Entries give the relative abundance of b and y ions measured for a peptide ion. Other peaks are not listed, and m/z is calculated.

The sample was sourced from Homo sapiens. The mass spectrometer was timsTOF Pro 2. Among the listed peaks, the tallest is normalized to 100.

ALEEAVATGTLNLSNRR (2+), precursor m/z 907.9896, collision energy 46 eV
443.214 100 b4
514.251 69 b5
532.295 71 y4
613.319 33 b6
973.554 43 y8
1202.660 68 y11

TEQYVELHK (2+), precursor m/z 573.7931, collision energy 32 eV
231.098 74 b2
284.172 85 y2
359.156 75 b3
397.256 98 y3
526.298 76 y4
625.367 100 y5
788.430 76 y6
916.489 37 y7
1000.473 27 b8

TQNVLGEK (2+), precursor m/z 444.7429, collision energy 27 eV
230.114 22 b2
276.155 26 y2
333.177 25 y3
344.156 15 b3
443.225 26 b4
446.261 36 y4
545.329 31 y5
556.309 20 b5
659.372 100 y6
787.431 24 y7

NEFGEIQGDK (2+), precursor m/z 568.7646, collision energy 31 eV
244.093 26 b2
319.161 53 y3
391.161 29 b3
447.220 52 y4
448.183 41 b4
560.304 61 y5
577.225 40 b5
689.346 37 y6
690.309 39 b6
746.368 69 y7
893.436 100 y8
1022.479 28 y9

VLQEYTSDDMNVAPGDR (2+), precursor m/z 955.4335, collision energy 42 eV
515.257 68 y5
633.324 100 b5
1176.495 51 y11
1182.498 85 b10
1277.543 71 y12
1466.647 62 b13

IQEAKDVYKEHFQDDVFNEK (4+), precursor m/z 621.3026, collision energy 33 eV
390.198 54 y3
537.267 65 y4
538.293 40 b9++
571.262 63 y9++
636.335 40 y5
639.791 61 y10++
685.352 32 b6
751.362 59 y6
768.360 100 y12++
849.892 57 y13++
866.389 74 y7
866.420 4 b14++
899.426 62 y14++
923.934 51 b15++
956.939 39 y15++
973.468 51 b16++
994.448 43 y8
1020.987 41 y16++
1056.505 57 y17++
1141.516 28 y9

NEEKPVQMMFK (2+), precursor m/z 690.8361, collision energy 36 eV
244.093 100 b2
294.181 44 y2
373.135 70 b3
425.222 62 y3
501.230 48 b4
556.262 49 y4
684.321 48 y5
697.352 56 b6
783.389 42 y6
825.410 18 b7
880.442 85 y7
956.451 23 b8
1008.537 19 y8
1087.491 9 b9
1137.579 10 y9
1234.559 33 b10
1266.622 49 y10

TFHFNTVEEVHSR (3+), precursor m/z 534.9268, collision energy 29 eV
262.151 21 y2
324.150 19 b5++
374.674 27 b6++
378.685 37 y6++
386.182 41 b3
399.210 100 y3
478.743 34 y8++
488.730 25 b8++
498.278 28 y4
533.251 9 b4
535.765 19 y9++
609.299 45 y10++
627.321 45 y5
647.294 32 b5
671.315 28 b11++
677.829 56 y11++
748.341 12 b6
756.363 25 y6
847.410 10 b7
855.432 12 y7
956.480 15 y8
976.452 23 b8
1070.522 10 y9
1105.495 21 b9
1204.563 25 b10
1217.591 11 y10